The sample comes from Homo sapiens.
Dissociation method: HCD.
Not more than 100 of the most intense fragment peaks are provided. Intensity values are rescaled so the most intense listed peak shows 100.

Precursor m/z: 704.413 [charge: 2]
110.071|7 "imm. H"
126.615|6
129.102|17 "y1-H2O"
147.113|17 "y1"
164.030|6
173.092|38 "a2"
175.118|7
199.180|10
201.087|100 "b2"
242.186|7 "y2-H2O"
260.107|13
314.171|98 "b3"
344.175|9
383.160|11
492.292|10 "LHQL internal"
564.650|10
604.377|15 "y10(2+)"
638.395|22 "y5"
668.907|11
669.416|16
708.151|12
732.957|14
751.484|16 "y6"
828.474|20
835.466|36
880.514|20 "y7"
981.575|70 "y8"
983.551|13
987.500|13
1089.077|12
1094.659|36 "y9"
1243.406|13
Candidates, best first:
1. AELLTELHQLIK 99%
Mods: none | Calculated monoisotopic mass: 1406.8133 Da | Backbone bonds with an ion: 7 of 11 | Protein match: SAGA-associated factor 29 (SGF29, Q96ES7) | Protein's organism: Homo sapiens | Stretches of unproven order: A1-E2, H8-I11